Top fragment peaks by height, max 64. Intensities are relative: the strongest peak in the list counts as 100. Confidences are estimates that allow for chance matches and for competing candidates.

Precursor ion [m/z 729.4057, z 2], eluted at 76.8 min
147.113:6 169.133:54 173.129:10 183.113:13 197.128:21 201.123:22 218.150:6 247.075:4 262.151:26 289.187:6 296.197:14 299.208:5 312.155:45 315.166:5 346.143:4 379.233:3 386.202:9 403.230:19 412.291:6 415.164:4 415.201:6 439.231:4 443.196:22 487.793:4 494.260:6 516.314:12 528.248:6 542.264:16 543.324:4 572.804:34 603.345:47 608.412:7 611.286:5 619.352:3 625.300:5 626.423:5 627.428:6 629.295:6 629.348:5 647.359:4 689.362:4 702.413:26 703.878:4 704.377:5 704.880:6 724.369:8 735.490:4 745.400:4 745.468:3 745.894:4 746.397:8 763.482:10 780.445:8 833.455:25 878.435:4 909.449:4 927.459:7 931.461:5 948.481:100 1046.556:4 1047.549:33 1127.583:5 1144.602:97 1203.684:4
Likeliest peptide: ISIPVDMVSINAAK - 99%
PTMs: none
Elemental formula: C64H112N16O20S
Calculated mass: 1456.7960 Da
Mass error: +0.6 ppm
Matched intensity: 77%
Backbone bonds with an ion: 12 of 13
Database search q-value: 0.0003
Species: Mus musculus
Assignments:
147.113 6 y1
169.133 54 int PV-28
173.129 10 a2
183.113 13 b2-18
197.128 21 int PV
201.123 22 b2
218.150 6 y2
247.075 4 int DM
262.151 26 unassigned
289.187 6 y3
296.197 14 b3-18
299.208 5 unassigned
312.155 45 int PVD
315.166 5 int SIN
346.143 4 int VDM
379.233 3 unassigned
386.202 9 y4-17
403.230 19 y4
412.291 6 unassigned
415.164 4 unassigned
415.201 6 unassigned
439.231 4 unassigned
443.196 22 int PVDM
487.793 4 unassigned
494.260 6 unassigned
516.314 12 y5
528.248 6 unassigned
542.264 16 int PVDMV
543.324 4 unassigned
572.804 34 y11^2
603.345 47 y6
608.412 7 unassigned
611.286 5 unassigned
619.352 3 unassigned
625.300 5 unassigned
626.423 5 unassigned
627.428 6 unassigned
629.295 6 int PVDMVS
629.348 5 y12^2
647.359 4 unassigned
689.362 4 unassigned
702.413 26 y7
703.878 4 unassigned
704.377 5 unassigned
704.880 6 unassigned
724.369 8 unassigned
735.490 4 unassigned
745.400 4 unassigned
745.468 3 unassigned
745.894 4 unassigned
746.397 8 unassigned
763.482 10 unassigned
780.445 8 unassigned
833.455 25 y8
878.435 4 unassigned
909.449 4 unassigned
927.459 7 unassigned
931.461 5 y9-17
948.481 100 y9
1046.556 4 unassigned
1047.549 33 y10
1127.583 5 y11-17
1144.602 97 y11
1203.684 4 unassigned

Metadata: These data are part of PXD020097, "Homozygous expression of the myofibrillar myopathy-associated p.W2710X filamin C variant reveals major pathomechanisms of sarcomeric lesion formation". Taxon: Mus musculus. Sample details: material: soleus muscle fiber sarcoplasm, laser-microdissected; extract: tryptic digest. Cleaved with trypsin. Measured on Q Exactive.